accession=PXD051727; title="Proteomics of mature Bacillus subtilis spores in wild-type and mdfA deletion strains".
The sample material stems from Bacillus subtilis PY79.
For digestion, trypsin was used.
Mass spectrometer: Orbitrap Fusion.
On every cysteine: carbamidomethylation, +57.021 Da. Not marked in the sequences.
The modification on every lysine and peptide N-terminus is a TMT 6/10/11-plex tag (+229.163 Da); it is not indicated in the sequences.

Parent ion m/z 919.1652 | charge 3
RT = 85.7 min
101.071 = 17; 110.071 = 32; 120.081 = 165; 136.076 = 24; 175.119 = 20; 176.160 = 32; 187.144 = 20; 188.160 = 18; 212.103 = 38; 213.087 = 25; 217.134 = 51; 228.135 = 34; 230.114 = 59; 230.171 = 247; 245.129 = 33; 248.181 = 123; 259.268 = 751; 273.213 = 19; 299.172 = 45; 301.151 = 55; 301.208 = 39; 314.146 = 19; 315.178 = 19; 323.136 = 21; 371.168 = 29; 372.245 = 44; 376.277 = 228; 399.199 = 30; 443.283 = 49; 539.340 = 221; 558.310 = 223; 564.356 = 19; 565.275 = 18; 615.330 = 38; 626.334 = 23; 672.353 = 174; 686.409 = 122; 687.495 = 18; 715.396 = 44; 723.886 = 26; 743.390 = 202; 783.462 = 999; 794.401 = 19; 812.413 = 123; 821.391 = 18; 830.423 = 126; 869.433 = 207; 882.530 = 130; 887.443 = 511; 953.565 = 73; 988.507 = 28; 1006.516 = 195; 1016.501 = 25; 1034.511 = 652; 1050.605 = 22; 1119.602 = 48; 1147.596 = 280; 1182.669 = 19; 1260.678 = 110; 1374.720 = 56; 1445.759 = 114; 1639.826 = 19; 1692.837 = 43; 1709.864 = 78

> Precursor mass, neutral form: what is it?
Using (m/z − 1.00728) × 3, the mass is 2754.474 Da.

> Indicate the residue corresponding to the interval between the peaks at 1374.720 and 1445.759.
Spacing 71.039 -> alanine (A), residue mass 71.037.

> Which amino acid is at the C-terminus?
Residue: lysine (K).

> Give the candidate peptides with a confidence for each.
AAADGGASGFILNAQTQAVPFYK
Est. probability: 99%
Could also be: none found

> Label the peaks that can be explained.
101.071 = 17 Q immonium; 110.071 = 32 ?; 120.081 = 165 F immonium; 136.076 = 24 Y immonium; 175.119 = 20 ?; 176.160 = 32 ?; 187.144 = 20 ?; 188.160 = 18 ?; 212.103 = 38 int. QT-H2O; 213.087 = 25 ?; 217.134 = 51 int. PF-CO; 228.135 = 34 int. LN; 230.114 = 59 int. QT; 230.171 = 247 tag ion; 245.129 = 33 int. PF; 248.181 = 123 ?; 259.268 = 751 ?; 273.213 = 19 a1; 299.172 = 45 int. LNA; 301.151 = 55 int. AQT; 301.208 = 39 b1; 314.146 = 19 int. NAQ; 315.178 = 19 ?; 323.136 = 21 ?; 371.168 = 29 ?; 372.245 = 44 b2; 376.277 = 228 y1; 399.199 = 30 ?; 443.283 = 49 b3; 539.340 = 221 y2; 558.310 = 223 b4; 564.356 = 19 ?; 565.275 = 18 ?; 615.330 = 38 b5; 626.334 = 23 ?; 672.353 = 174 b6; 686.409 = 122 y3; 687.495 = 18 ?; 715.396 = 44 a7; 723.886 = 26 ?; 743.390 = 202 b7; 783.462 = 999 y4; 794.401 = 19 ?; 812.413 = 123 b8-H2O; 821.391 = 18 ?; 830.423 = 126 b8; 869.433 = 207 b9-H2O; 882.530 = 130 y5; 887.443 = 511 b9; 953.565 = 73 y6; 988.507 = 28 ?; 1006.516 = 195 a10; 1016.501 = 25 b10-H2O; 1034.511 = 652 b10; 1050.605 = 22 ?; 1119.602 = 48 a11; 1147.596 = 280 b11; 1182.669 = 19 y8; 1260.678 = 110 b12; 1374.720 = 56 b13; 1445.759 = 114 b14; 1639.826 = 19 ?; 1692.837 = 43 ?; 1709.864 = 78 ?